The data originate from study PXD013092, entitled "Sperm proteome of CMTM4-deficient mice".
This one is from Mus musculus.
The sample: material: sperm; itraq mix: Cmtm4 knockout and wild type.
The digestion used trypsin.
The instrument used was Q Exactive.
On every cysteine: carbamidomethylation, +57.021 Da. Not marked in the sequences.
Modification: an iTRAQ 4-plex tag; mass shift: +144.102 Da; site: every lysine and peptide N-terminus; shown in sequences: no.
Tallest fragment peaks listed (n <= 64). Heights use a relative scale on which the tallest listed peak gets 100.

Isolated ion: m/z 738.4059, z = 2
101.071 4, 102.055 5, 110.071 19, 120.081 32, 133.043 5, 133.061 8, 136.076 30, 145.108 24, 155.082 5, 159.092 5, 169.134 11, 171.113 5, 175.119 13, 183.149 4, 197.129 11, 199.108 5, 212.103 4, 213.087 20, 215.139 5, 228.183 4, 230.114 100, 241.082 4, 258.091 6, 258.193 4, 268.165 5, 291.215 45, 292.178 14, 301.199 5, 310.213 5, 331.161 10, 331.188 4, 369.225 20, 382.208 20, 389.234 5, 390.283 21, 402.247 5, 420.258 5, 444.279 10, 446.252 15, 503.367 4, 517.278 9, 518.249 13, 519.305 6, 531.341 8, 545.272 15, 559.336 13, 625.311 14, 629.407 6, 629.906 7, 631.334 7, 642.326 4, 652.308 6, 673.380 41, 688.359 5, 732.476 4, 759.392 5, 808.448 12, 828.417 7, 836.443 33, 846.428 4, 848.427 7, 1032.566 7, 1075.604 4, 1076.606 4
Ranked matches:
1) FPGINYPVLTPN - very strong, 99%
Molecular formula: C68[13C]3H106N15[15N]O18
Theoretical neutral mass: 1474.7942 Da
Mass error: +2.1 ppm
Bonds covered: 10 of 11
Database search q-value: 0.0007
Protein: Hydroxymethylglutaryl-CoA lyase, mitochondrial (Hmgcl, P38060)
Location: 98-109
Species: Mus musculus
Neutral mass: 1474.797 Da
Cleavage: one end was not made by the enzyme
What each peak is: immonium F at 120.081 | y(1) at 133.061 | immonium Y at 136.076 | cleaved tag at 145.108 | int(PG) at 155.082 | int(PV-CO) at 169.134 | int(GI) at 171.113 | int(PV) at 197.129 | int(TP) at 199.108 | y(2)-H2O at 212.103 | y(2)-NH3 at 213.087 | int(LT) at 215.139 | y(2) at 230.114 | int(PGI) at 268.165 | b(1) at 292.178 | int(PVL) at 310.213 | y(3) at 331.161 | int(PGIN) at 382.208 | b(2) at 389.234 | b(3) at 446.252 | a(4) at 531.341 | int(PGINY) at 545.272 | b(4) at 559.336 | int(PGINYP) at 642.326 | b(5) at 673.380 | a(6) at 808.448 | b(6) at 836.443 | b(8) at 1032.566